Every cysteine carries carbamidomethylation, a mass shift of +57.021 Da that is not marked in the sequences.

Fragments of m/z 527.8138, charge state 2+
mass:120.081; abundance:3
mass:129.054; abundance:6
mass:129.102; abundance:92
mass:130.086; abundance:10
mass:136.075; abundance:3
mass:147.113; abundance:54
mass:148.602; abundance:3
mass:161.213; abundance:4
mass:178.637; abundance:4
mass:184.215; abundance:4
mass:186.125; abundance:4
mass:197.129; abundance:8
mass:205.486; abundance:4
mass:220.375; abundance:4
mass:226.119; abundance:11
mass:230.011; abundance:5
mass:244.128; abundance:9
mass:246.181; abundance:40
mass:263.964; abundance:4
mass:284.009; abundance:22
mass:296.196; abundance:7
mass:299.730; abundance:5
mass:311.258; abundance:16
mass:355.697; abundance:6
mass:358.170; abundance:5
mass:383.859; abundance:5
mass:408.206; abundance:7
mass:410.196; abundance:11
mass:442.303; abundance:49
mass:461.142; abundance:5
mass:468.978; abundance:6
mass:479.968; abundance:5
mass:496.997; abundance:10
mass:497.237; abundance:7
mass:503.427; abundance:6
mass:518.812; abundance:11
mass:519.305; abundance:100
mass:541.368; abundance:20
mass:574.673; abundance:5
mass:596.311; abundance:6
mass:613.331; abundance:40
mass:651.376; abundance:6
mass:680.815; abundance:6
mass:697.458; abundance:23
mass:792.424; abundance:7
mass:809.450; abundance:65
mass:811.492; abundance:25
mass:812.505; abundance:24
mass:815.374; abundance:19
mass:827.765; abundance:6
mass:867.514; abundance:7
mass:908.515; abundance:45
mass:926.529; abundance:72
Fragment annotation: y1 147.113 | y2 246.181 | y4 442.303 | y5 541.368 | y7 697.458 | y8 811.492 | y9 926.529 | b2 244.128 | b3 358.170 | b6 613.331 | b7++ 355.697 | b8 809.450 | b9 908.515 | y1-H2O 129.102 | y1-NH3 130.086 | b2-H2O 226.119 | b5-NH3 497.237 | b6-NH3 596.311 | b8-NH3 792.424 | p-H2O++ 518.812 | p-NH3++ 519.305 | int. VP 197.129 | int. VVP 296.196
Ranked matches:
#1 KDNGVVPVVK, probability 0.99
Precursor error: -4.9 ppm
Matched intensity: 76%
Protein match: Leucine--tRNA ligase, cytoplasmic (LARS1, Q9P2J5)
Observed mass: 1053.613 Da
Residues the ladder does not order: G4-V5

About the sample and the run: The sample was prepared from Homo sapiens. How were the ions fragmented? By HCD.